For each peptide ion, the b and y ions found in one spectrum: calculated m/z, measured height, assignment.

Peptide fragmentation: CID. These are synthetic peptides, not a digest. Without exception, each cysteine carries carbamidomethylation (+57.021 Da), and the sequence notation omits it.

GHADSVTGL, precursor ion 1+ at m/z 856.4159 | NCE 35
266.125; 2 (b3) | 290.171; 2 (y3) |
381.152; 13 (b4) | 468.184; 9 (b5) |
567.252; 100 (b6) | 591.298; 2 (y6) |
662.336; 11 (y7) | 668.300; 63 (b7) |
725.321; 63 (b8) | 799.394; 3 (y8)

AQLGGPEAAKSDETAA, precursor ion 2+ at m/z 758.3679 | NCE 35
262.140; 2 (y3) | 313.187; 6 (b3) |
370.208; 4 (b4) | 427.230; 4 (b5) |
496.730; 2 (y10^2+) | 524.283; 1 (b6) |
545.257; 1 (y11^2+) | 563.280; 7 (b12^2+) |
573.767; 4 (y12^2+) | 593.241; 6 (y6) |
602.278; 3 (y13^2+) | 627.802; 4 (b13^2+) |
653.325; 11 (b7) | 658.820; 29 (y14^2+) |
678.326; 50 (b14^2+) | 713.844; 100 (b15^2+) |
721.336; 21 (y7) | 722.849; 24 (y15^2+) |
724.362; 19 (b8) | 792.373; 16 (y8) |
795.400; 15 (b9) | 863.411; 10 (y9) |
923.495; 12 (b10) | 992.453; 4 (y10) |
1010.527; 4 (b11) | 1089.506; 17 (y11) |
1125.553; 8 (b12) | 1146.527; 12 (y12) |
1203.549; 21 (y13) | 1254.596; 17 (b13) |
1316.633; 10 (y14) | 1355.644; 1 (b14)

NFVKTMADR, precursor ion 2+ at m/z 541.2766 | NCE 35
175.119; 17 (y1) | 245.145; 9 (b4^2+) |
262.119; 30 (b2) | 290.146; 2 (y2) |
361.187; 68 (b3) | 410.721; 25 (y7^2+) |
484.255; 15 (y8^2+) | 489.282; 11 (b4) |
492.223; 23 (y4) | 590.330; 6 (b5) |
593.271; 83 (y5) | 721.366; 100 (y6) |
820.435; 66 (y7) | 907.434; 19 (b8)

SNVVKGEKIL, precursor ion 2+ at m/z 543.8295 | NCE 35
202.082; 18 (b2) | 245.186; 10 (y2) |
301.151; 20 (b3) | 373.281; 7 (y3) |
393.758; 3 (y7^2+) | 400.219; 10 (b4) |
421.740; 4 (b8^2+) | 443.292; 9 (y8^2+) |
478.282; 100 (b9^2+) | 500.314; 6 (y9^2+) |
502.324; 2 (y4) | 528.314; 6 (b5) |
559.345; 10 (y5) | 585.336; 1 (b6) |
687.440; 16 (y6) | 714.378; 12 (b7) |
786.508; 22 (y7) | 842.473; 28 (b8) |
885.577; 7 (y8) | 955.557; 3 (b9)

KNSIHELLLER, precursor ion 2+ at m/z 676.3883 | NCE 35
243.145; 4 (b2) | 304.162; 3 (y2) |
322.211; 1 (y5^2+) | 330.177; 2 (b3) |
417.246; 10 (y3) | 443.261; 4 (b4) |
455.261; 8 (y7^2+) | 511.803; 6 (y8^2+) |
524.811; 3 (b9^2+) | 530.330; 18 (y4) |
555.319; 17 (y9^2+) | 580.320; 9 (b5) |
589.332; 2 (b10^2+) | 612.341; 100 (y10^2+) |
643.414; 24 (y5) | 709.363; 9 (b6) |
772.456; 31 (y6) | 822.447; 5 (b7) |
909.515; 74 (y7) | 935.531; 8 (b8) |
1022.599; 13 (y8) | 1048.615; 5 (b9) |
1109.631; 28 (y9) | 1177.658; 12 (b10) |
1223.674; 14 (y10)

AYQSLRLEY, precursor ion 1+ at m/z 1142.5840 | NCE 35
363.166; 2 (b3) | 450.198; 9 (b4) |
563.282; 8 (b5) | 580.309; 4 (y4) |
693.393; 8 (y5) | 719.383; 46 (b6) |
780.425; 9 (y6) | 832.468; 13 (b7) |
908.484; 4 (y7) | 961.510; 100 (b8) |
1071.547; 2 (y8)

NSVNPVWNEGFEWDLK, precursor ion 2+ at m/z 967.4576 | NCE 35
301.151; 5 (b3) | 375.224; 6 (y3) |
415.194; 12 (b4) | 561.303; 15 (y4) |
611.315; 9 (b6) | 690.346; 15 (y5) |
711.838; 3 (y11^2+) | 760.364; 20 (y12^2+) |
797.394; 9 (b7) | 817.386; 44 (y13^2+) |
837.414; 8 (y6) | 866.920; 9 (y14^2+) |
894.436; 36 (y7) | 910.436; 5 (y15^2+) |
911.437; 8 (b8) | 1023.478; 29 (y8) |
1040.480; 11 (b9) | 1137.521; 64 (y9) |
1244.569; 9 (b11) | 1323.600; 62 (y10) |
1373.612; 11 (b12) | 1422.669; 9 (y11) |
1519.722; 100 (y12) | 1559.691; 9 (b13) |
1633.765; 42 (y13) | 1674.718; 11 (b14) |
1732.833; 2 (y14) | 1787.802; 8 (b15)